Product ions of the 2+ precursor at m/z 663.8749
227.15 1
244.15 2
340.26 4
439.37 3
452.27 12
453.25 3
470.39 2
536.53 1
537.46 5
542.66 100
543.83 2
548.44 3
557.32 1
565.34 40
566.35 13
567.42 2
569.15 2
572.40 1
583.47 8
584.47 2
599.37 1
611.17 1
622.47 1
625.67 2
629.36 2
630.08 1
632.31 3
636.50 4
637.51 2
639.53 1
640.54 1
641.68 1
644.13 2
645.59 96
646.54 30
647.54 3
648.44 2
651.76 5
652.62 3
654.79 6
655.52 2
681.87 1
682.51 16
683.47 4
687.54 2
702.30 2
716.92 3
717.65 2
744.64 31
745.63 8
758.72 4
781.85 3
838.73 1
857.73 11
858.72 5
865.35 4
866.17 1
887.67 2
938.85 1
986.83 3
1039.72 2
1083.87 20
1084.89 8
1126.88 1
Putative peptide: ENPELVPFLLR
Confidence in the match: very strong
Modifications: none
Elemental formula: C62H99N15O17
Mass error: +0.7 ppm
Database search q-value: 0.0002
Measured neutral mass: 1325.735 Da
Stretches of unproven order: E1-N2, F8-L9, L10-R11
Fragment annotation:
227.15 1 ?
244.15 2 b2
340.26 4 ?
439.37 3 ?
452.27 12 b4-H2O
453.25 3 ?
470.39 2 b4
536.53 1 ?
537.46 5 ?
542.66 100 y9²⁺
543.83 2 ?
548.44 3 y4
557.32 1 ?
565.34 40 b5-H2O
566.35 13 ?
567.42 2 ?
569.15 2 ?
572.40 1 ?
583.47 8 b5
584.47 2 b5 13C
599.37 1 ?
611.17 1 ?
622.47 1 ?
625.67 2 ?
629.36 2 ?
630.08 1 ?
632.31 3 ?
636.50 4 ?
637.51 2 ?
639.53 1 ?
640.54 1 ?
641.68 1 ?
644.13 2 ?
645.59 96 y5
646.54 30 y5 13C
647.54 3 ?
648.44 2 ?
651.76 5 ?
652.62 3 ?
654.79 6 ?
655.52 2 ?
681.87 1 ?
682.51 16 b6
683.47 4 b6 13C
687.54 2 ?
702.30 2 ?
716.92 3 ?
717.65 2 ?
744.64 31 y6
745.63 8 y6 13C
758.72 4 ?
781.85 3 ?
838.73 1 ?
857.73 11 y7
858.72 5 y7 13C
865.35 4 ?
866.17 1 ?
887.67 2 ?
938.85 1 ?
986.83 3 y8
1039.72 2 b9
1083.87 20 y9
1084.89 8 y9 13C
1126.88 1 ?

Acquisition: The sample derives from Selaginella moellendorffii. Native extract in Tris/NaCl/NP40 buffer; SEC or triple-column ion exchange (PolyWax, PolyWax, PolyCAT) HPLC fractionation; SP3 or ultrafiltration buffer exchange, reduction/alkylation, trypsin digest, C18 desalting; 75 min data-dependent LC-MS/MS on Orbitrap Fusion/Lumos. Experimental condition: run type: fraction series; material: green tissue; extract: native protein extract, size exclusion chromatography; fraction: SEC fraction 05. Digestion was done with trypsin. Source instrument: Orbitrap Fusion Lumos. MS2 resolution: low (0.5 m/z tolerance).